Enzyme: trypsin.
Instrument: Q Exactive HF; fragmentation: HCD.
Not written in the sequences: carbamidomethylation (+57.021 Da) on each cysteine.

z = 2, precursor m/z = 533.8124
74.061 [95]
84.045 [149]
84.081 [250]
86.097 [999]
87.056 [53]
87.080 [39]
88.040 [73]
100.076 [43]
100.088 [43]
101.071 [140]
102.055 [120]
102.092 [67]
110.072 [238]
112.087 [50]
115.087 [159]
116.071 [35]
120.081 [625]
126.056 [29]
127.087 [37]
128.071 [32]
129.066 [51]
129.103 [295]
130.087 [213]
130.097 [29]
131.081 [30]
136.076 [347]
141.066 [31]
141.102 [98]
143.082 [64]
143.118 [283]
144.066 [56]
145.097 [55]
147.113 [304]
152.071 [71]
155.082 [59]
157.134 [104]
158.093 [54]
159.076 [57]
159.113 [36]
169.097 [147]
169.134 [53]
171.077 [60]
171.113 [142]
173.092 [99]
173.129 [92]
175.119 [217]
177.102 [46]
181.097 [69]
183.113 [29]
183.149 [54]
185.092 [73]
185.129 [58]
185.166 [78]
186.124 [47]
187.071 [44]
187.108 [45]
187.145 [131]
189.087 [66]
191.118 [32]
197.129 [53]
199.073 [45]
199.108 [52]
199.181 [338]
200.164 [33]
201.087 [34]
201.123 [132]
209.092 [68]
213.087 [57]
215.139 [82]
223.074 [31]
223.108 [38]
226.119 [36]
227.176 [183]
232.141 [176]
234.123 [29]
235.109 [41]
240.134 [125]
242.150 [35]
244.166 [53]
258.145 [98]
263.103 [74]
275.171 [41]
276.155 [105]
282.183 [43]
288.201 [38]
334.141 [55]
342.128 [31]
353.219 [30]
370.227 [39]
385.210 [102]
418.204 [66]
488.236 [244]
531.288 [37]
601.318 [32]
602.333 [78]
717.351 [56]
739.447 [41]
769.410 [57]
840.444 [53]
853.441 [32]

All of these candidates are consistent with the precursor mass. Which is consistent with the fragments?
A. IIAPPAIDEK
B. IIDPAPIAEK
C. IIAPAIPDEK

The answer is C.

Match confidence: secure, 99%
Explained peaks:
86.097 → immonium L/I
199.181 → a(2)
147.113 → y(1)
129.103 → y(1)-H2O
84.081 → immonium K-NH3
488.236 → y(4)
130.087 → y(1)-NH3
227.176 → b(2)
84.045 → immonium E-H2O
240.134 → APA internal
102.055 → immonium E
276.155 → y(2)
385.210 → y(7)++
258.145 → y(2)-H2O
88.040 → immonium D
769.410 → y(7)
840.444 → y(8)
282.183 → IAP internal
601.318 → y(5)
342.128 → PDE internal
353.219 → IAPA internal